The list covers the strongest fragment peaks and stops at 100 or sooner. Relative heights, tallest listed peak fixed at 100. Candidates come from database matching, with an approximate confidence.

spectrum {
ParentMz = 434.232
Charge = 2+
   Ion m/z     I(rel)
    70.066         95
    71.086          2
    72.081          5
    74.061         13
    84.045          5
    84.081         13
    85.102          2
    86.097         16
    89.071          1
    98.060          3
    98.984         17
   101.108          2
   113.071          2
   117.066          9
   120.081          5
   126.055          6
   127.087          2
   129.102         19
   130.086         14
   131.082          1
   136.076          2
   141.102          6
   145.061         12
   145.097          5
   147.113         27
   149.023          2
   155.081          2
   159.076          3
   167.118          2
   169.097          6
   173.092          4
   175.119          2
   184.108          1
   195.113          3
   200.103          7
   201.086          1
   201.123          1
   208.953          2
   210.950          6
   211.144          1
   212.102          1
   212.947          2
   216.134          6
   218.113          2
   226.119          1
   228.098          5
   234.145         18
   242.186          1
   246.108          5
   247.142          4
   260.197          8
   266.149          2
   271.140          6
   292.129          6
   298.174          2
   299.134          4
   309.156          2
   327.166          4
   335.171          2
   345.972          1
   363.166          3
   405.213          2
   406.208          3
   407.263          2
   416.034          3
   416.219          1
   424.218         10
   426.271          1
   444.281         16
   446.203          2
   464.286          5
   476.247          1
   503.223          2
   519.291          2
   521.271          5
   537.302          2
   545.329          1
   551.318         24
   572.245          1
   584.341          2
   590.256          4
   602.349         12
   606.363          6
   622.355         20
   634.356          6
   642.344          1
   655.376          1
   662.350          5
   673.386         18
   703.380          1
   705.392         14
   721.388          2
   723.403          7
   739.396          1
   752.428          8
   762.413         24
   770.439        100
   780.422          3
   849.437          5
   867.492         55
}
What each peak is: 147.11 -> y1, 260.20 -> y2, 407.26 -> y3, 464.29 -> y4, 551.32 -> y5, 622.36 -> y6, 723.40 -> y7, 780.42 -> y8, 145.06 -> b2, 246.11 -> b3, 129.10 -> y1-H2O, 130.09 -> y1-NH3, 242.19 -> y2-H2O, 705.39 -> y7-H2O, 762.41 -> y8-H2O, 228.10 -> b3-H2O, 299.13 -> b4-H2O, 590.26 -> b7-H2O, 117.07 -> a2, 218.11 -> a3, 292.13 -> internal SGF, 363.17 -> internal ASGF, 405.21 -> internal SGFI, 74.06 -> imm. T, 84.08 -> imm. K-NH3, 86.10 -> imm. L/I, 101.11 -> imm. K, 120.08 -> imm. F
Candidates:
1. SGTASGFIK (firm)
Elemental formula: C38H62N10O13 | Calculated monoisotopic mass: 866.4498 Da | Explained intensity: 34% | Protein match: NADH-quinone oxidoreductase subunit I (nuoI, A0A060HFL4) | Neutral mass: 866.449 Da | Residues the ladder does not order: none

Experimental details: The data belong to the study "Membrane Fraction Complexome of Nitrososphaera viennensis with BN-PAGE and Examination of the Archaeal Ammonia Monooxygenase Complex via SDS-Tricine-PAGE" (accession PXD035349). The specimen is from Nitrososphaera viennensis EN76. Sample details: strain: EN76; material: membrane fraction; medium: freshwater medium with ammonium chloride and pyruvate; setting: continuous bioreactor culture; extract: n-dodecyl-beta-D-maltoside solubilised membrane proteins, gel bands. The peptides come from proteins digested with trypsin. The peptides were measured on Q Exactive HF. Fragment peaks have been charge-reduced to 1+ wherever their charge could be determined.